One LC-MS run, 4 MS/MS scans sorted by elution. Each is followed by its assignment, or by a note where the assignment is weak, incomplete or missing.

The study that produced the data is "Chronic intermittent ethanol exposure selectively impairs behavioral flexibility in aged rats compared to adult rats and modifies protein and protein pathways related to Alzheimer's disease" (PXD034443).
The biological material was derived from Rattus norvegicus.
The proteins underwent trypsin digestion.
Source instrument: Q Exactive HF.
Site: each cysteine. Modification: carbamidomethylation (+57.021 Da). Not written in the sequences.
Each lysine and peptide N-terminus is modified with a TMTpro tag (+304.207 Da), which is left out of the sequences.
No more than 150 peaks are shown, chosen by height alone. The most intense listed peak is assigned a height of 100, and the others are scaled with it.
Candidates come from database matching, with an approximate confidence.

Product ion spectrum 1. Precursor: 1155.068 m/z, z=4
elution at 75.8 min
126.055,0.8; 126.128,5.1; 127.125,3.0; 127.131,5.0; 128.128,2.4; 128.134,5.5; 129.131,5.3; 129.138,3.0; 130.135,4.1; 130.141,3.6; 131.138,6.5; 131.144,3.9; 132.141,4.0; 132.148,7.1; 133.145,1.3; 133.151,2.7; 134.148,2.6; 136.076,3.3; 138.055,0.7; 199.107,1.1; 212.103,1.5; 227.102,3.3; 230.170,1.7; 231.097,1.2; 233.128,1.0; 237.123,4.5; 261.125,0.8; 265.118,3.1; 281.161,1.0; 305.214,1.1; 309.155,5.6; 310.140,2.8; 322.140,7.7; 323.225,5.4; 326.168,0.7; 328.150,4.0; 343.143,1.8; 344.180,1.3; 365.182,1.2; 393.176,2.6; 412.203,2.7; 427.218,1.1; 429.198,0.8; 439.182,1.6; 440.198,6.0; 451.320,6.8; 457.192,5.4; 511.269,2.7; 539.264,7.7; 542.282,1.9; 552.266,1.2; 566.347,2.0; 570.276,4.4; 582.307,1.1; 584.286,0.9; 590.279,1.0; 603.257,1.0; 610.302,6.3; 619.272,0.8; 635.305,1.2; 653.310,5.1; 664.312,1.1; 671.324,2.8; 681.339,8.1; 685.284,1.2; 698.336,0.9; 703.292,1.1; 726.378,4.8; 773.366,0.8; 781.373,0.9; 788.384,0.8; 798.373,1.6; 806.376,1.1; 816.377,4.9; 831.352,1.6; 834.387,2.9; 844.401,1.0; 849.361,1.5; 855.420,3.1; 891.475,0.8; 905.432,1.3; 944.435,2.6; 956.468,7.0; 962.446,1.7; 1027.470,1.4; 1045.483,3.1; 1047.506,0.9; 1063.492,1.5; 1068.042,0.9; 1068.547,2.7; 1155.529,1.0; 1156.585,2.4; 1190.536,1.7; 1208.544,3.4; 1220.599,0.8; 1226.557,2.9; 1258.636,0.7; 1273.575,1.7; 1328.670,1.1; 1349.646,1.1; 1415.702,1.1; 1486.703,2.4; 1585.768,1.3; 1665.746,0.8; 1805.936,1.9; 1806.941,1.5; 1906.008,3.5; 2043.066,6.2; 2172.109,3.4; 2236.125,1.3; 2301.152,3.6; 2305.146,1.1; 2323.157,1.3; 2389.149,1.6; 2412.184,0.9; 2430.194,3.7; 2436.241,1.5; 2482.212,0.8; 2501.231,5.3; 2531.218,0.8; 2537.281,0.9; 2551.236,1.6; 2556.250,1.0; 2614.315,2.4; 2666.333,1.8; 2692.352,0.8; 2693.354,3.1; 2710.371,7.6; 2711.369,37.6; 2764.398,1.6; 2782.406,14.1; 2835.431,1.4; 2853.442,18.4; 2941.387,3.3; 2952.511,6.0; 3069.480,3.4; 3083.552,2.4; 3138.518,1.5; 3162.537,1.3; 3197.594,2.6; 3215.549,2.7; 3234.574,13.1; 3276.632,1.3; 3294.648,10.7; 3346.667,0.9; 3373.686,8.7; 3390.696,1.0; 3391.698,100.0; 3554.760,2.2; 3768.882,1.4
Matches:
* TYGAPETELTYPPNMVAAPLAEEEHVSSATSITECDK, 0.60
Precursor neutral mass: 4616.243 Da
What each peak is: [(126.128, "tag reporter"), (127.125, "tag reporter"), (127.131, "tag reporter"), (128.128, "tag reporter"), (128.134, "tag reporter"), (129.131, "tag reporter"), (129.138, "tag reporter"), (130.135, "tag reporter"), (130.141, "tag reporter"), (131.138, "tag reporter"), (131.144, "tag reporter"), (132.141, "tag reporter"), (132.148, "tag reporter"), (133.145, "tag reporter"), (133.151, "tag reporter"), (134.148, "tag reporter"), (136.076, "immonium Y"), (305.214, "cleaved tag"), (451.320, "y1"), (566.347, "y2"), (570.276, "y7-NH3^2"), (726.378, "y3"), (855.420, "y4"), (956.468, "y5"), (1063.492, "y16^2"), (1328.670, "y9"), (1415.702, "y10"), (2389.149, "y19-H2O"), (2531.218, "y21-H2O"), (3069.480, "y26-H2O")]

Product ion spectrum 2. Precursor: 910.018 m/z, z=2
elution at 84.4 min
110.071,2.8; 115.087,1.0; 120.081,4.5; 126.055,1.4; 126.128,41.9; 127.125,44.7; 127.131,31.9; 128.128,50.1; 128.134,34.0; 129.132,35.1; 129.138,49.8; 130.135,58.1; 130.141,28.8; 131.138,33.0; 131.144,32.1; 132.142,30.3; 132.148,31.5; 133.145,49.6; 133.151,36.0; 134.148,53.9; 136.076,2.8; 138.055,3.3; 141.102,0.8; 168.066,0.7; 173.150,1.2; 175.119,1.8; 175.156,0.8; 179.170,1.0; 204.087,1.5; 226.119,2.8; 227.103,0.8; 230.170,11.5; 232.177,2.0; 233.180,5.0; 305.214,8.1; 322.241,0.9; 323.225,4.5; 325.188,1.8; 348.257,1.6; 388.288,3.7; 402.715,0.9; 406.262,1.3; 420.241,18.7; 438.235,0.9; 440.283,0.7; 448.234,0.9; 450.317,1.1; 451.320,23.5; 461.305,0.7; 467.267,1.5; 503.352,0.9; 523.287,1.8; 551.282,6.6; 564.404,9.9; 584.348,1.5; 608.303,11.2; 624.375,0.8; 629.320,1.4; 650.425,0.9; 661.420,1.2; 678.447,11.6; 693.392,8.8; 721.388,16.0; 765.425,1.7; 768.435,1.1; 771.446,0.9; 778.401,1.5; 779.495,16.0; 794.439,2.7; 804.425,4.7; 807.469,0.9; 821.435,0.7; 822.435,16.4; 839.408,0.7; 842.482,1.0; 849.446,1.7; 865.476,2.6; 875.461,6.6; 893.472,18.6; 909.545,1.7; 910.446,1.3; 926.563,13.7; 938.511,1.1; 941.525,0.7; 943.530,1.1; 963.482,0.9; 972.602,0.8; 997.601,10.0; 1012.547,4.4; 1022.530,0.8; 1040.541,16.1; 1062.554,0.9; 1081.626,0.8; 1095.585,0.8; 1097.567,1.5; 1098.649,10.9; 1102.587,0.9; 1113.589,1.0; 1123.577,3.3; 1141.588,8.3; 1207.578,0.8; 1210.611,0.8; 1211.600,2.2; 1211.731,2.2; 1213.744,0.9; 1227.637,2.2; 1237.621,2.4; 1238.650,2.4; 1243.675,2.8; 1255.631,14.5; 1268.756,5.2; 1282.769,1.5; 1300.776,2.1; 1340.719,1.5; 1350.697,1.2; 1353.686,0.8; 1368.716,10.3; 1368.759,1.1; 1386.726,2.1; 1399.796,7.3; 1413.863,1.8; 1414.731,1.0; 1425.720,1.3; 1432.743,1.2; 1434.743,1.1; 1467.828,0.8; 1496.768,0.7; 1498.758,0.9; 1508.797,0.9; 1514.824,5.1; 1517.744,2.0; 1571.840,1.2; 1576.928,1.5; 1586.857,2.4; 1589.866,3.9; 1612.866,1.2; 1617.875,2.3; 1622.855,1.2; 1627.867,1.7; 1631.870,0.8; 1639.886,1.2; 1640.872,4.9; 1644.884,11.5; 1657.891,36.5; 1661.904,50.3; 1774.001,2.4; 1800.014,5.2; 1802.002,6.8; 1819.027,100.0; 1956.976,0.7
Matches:
* DMGLTAFTNLK, 0.99
Calculated mass: 1818.0207 Da
Matched intensity: 80%
Precursor neutral mass: 1818.021 Da
What each peak is: [(120.081, "immonium F"), (126.128, "tag reporter"), (127.125, "tag reporter"), (127.131, "tag reporter"), (128.128, "tag reporter"), (128.134, "tag reporter"), (129.132, "tag reporter"), (129.138, "tag reporter"), (130.135, "tag reporter"), (130.141, "tag reporter"), (131.138, "tag reporter"), (131.144, "tag reporter"), (132.142, "tag reporter"), (132.148, "tag reporter"), (133.145, "tag reporter"), (133.151, "tag reporter"), (134.148, "tag reporter"), (305.214, "cleaved tag"), (420.241, "b1"), (451.320, "y1"), (523.287, "a2"), (551.282, "b2"), (564.404, "y2"), (608.303, "b3"), (661.420, "y3-NH3"), (678.447, "y3"), (693.392, "a4"), (721.388, "b4"), (779.495, "y4"), (794.439, "a5"), (804.425, "b5-H2O"), (822.435, "b5"), (865.476, "a6"), (875.461, "b6-H2O"), (893.472, "b6"), (926.563, "y5"), (997.601, "y6"), (1012.547, "a7"), (1022.530, "b7-H2O"), (1040.541, "b7"), (1081.626, "y7-NH3"), (1098.649, "y7"), (1113.589, "a8"), (1123.577, "b8-H2O"), (1141.588, "b8"), (1211.731, "y8"), (1227.637, "a9"), (1237.621, "b9-H2O"), (1255.631, "b9"), (1268.756, "y9"), (1340.719, "a10"), (1350.697, "b10-H2O"), (1368.716, "b10"), (1399.796, "y10"), (1819.027, "precursor")]

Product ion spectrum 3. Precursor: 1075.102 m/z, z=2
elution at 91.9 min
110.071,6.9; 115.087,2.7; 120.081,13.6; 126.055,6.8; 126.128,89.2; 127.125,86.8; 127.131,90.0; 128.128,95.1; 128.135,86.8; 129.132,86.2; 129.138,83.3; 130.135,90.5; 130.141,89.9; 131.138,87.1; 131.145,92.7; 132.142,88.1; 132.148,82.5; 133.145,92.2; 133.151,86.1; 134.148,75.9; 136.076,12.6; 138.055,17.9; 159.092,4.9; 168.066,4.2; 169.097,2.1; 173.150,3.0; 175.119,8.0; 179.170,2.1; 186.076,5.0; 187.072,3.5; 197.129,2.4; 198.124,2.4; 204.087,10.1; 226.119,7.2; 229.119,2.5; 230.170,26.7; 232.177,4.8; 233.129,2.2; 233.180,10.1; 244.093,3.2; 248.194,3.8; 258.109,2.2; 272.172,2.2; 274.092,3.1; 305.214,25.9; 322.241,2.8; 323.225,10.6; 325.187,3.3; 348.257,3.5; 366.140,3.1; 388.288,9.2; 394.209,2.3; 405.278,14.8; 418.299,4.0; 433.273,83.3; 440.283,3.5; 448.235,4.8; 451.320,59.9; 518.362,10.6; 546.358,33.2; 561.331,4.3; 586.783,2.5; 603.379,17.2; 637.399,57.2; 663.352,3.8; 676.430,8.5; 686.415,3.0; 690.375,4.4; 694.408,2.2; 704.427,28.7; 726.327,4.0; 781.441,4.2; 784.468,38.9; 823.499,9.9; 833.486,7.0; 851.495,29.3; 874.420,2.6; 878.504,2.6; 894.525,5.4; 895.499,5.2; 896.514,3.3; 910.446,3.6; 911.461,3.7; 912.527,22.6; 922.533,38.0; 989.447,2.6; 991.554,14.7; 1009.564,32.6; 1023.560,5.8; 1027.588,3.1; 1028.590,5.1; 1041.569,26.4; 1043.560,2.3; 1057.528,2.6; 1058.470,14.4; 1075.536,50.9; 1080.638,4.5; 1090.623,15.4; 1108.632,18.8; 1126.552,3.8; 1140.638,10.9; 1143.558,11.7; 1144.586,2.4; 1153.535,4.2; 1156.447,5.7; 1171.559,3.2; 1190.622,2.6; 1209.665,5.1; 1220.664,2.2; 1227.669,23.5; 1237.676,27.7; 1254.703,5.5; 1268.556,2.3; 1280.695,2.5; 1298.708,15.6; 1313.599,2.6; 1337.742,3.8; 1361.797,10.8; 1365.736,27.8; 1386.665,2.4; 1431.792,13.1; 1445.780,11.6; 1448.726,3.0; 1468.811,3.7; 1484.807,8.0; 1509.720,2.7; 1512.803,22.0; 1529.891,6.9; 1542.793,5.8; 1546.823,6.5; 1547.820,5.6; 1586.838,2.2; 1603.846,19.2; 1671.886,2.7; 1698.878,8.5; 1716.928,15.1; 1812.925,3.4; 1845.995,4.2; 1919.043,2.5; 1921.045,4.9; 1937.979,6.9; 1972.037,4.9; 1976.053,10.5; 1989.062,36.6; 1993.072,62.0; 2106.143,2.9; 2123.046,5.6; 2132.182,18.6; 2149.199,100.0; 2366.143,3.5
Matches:
* QIGTFASVEQFWK, 0.99
Calculated mass: 2148.1865 Da
Matched intensity: 80%
Protein match: Eukaryotic translation initiation factor 4E type 2 (Eif4e2, A0A0U1RRU1)
Precursor neutral mass: 2148.189 Da
What each peak is: [(120.081, "immonium F"), (126.128, "tag reporter"), (127.125, "tag reporter"), (127.131, "tag reporter"), (128.128, "tag reporter"), (128.135, "tag reporter"), (129.132, "tag reporter"), (129.138, "tag reporter"), (130.135, "tag reporter"), (130.141, "tag reporter"), (131.138, "tag reporter"), (131.145, "tag reporter"), (132.142, "tag reporter"), (132.148, "tag reporter"), (133.145, "tag reporter"), (133.151, "tag reporter"), (134.148, "tag reporter"), (159.092, "immonium W"), (229.119, "internal-VE"), (258.109, "internal-EQ"), (305.214, "cleaved tag"), (405.278, "a1"), (433.273, "b1"), (451.320, "y1"), (518.362, "a2"), (546.358, "b2"), (603.379, "b3"), (637.399, "y2"), (676.430, "a4"), (686.415, "b4-H2O"), (704.427, "b4"), (784.468, "y3"), (823.499, "a5"), (833.486, "b5-H2O"), (851.495, "b5"), (895.499, "y4-NH3"), (912.527, "y4"), (922.533, "b6"), (991.554, "b7-H2O"), (1009.564, "b7"), (1023.560, "y5-H2O"), (1041.569, "y5"), (1080.638, "a8"), (1090.623, "b8-H2O"), (1108.632, "b8"), (1140.638, "y6"), (1209.665, "y7-H2O"), (1227.669, "y7"), (1237.676, "b9"), (1280.695, "y8-H2O"), (1298.708, "y8"), (1337.742, "a10"), (1365.736, "b10"), (1445.780, "y9"), (1484.807, "a11"), (1512.803, "b11"), (1546.823, "y10"), (1547.820, "y10 isotope"), (1603.846, "y11"), (1698.878, "b12"), (1716.928, "y12"), (2149.199, "precursor")]

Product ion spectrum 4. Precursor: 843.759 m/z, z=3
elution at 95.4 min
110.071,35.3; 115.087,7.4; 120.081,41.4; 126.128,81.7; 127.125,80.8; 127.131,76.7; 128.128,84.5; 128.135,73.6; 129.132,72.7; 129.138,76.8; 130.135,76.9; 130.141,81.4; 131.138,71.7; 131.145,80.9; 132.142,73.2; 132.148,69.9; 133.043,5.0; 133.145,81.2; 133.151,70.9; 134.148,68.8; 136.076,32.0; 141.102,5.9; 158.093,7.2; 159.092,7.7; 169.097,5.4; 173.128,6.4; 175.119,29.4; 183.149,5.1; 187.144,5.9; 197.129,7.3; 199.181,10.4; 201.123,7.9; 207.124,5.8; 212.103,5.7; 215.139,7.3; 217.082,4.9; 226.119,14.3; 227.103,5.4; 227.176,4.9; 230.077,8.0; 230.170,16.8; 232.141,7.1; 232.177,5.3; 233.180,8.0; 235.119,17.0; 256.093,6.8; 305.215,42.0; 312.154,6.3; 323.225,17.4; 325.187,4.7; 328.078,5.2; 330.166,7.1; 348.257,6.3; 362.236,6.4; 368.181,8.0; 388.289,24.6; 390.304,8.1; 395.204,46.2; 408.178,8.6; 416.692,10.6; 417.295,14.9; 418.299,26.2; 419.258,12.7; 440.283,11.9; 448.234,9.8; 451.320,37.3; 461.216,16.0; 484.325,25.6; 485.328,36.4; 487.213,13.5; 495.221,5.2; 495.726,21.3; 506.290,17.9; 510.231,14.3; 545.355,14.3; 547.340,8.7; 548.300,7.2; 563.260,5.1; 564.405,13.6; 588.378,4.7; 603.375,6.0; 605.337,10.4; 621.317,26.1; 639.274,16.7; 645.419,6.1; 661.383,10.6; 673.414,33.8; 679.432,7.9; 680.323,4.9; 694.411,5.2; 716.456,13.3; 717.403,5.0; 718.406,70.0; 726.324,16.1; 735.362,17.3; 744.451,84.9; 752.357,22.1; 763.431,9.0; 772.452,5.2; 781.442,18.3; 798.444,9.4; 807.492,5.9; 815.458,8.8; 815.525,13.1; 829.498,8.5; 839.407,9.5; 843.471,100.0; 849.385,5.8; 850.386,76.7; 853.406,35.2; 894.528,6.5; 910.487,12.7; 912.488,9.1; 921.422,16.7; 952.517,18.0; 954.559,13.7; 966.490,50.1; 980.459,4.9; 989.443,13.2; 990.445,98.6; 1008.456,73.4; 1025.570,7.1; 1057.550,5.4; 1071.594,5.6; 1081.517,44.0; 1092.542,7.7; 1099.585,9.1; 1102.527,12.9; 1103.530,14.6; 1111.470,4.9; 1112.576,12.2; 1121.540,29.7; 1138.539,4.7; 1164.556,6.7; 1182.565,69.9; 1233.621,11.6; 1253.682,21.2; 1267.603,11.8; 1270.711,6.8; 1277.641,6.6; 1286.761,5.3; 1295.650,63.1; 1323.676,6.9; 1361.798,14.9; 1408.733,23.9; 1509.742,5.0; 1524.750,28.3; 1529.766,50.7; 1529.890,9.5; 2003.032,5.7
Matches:
* GGSDNDASLIITDLTLEDYGR, 0.99
Calculated mass: 2528.2567 Da
Matched intensity: 62%
Protein match: Hyaluronan and proteoglycan link protein 1 (Hapln1, P03994)
Precursor neutral mass: 2528.255 Da
What each peak is: [(126.128, "tag reporter"), (127.125, "tag reporter"), (127.131, "tag reporter"), (128.128, "tag reporter"), (128.135, "tag reporter"), (129.132, "tag reporter"), (129.138, "tag reporter"), (130.135, "tag reporter"), (130.141, "tag reporter"), (131.138, "tag reporter"), (131.145, "tag reporter"), (132.142, "tag reporter"), (132.148, "tag reporter"), (133.145, "tag reporter"), (133.151, "tag reporter"), (134.148, "tag reporter"), (136.076, "immonium Y"), (158.093, "y1-NH3"), (173.128, "internal-SL-CO"), (175.119, "y1"), (187.144, "internal-IT-CO"), (197.129, "internal-IT-H2O"), (199.181, "internal-LI-CO"), (201.123, "internal-SL"), (215.139, "internal-IT"), (217.082, "internal-TD"), (227.176, "internal-LI"), (230.077, "internal-DN"), (232.141, "y2"), (305.215, "cleaved tag"), (312.154, "internal-ITD-H2O"), (330.166, "internal-ITD"), (362.236, "b1"), (395.204, "y3"), (419.258, "b2"), (506.290, "b3"), (510.231, "y4"), (621.317, "b4"), (639.274, "y5"), (735.362, "b5"), (752.357, "y6"), (850.386, "b6"), (853.406, "y7"), (921.422, "b7"), (966.490, "y8"), (980.459, "a8"), (990.445, "b8-H2O"), (1008.456, "b8"), (1081.517, "y9"), (1103.530, "b9-H2O"), (1121.540, "b9"), (1164.556, "y10-H2O"), (1182.565, "y10"), (1277.641, "y11-H2O"), (1295.650, "y11"), (1408.733, "y12"), (2003.032, "b17-NH3")]